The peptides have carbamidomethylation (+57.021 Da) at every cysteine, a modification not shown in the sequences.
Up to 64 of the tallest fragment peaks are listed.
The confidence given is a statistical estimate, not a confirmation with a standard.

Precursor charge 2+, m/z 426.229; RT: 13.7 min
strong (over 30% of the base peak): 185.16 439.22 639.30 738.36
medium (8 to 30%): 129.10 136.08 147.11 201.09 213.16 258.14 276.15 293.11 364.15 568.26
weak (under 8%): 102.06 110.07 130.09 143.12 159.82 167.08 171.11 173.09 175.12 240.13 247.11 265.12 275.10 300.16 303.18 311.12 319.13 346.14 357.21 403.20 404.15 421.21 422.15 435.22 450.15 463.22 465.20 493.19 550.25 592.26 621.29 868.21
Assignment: IVAEYEK
Estimated confidence: 0.99
Not ruled out: none in contention
Bond coverage: 6 of 6
Matched peaks: 102.06 imm. E | 129.10 y1-H2O | 130.09 y1-NH3 | 136.08 imm. Y | 143.12 VA-CO internal | 147.11 y1 | 171.11 VA internal | 173.09 AE-CO internal | 185.16 a2 | 201.09 AE internal | 213.16 b2 | 258.14 y2-H2O | 265.12 EY-CO internal | 275.10 EY-H2O internal | 276.15 y2 | 293.11 EY internal | 300.16 VAE internal | 346.14 AEY-H2O internal | 364.15 AEY internal | 404.15 EYE-H2O internal | 421.21 y3-H2O | 422.15 EYE internal | 439.22 y3 | 463.22 VAEY internal | 493.19 AEYE internal | 550.25 y4-H2O | 568.26 y4 | 621.29 y5-H2O | 639.30 y5 | 738.36 y6

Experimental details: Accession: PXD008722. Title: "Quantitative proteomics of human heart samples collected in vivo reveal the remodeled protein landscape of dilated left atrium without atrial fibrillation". Derived from Homo sapiens. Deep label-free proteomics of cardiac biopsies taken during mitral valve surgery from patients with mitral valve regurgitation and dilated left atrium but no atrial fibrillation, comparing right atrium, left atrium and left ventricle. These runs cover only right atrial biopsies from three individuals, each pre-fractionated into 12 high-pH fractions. Sample details: material: right atrium biopsy; clinical group: mitral valve regurgitation; fraction: 1. The protease here was trypsin. Tandem mass spectra were obtained on Q Exactive by means of HCD fragmentation.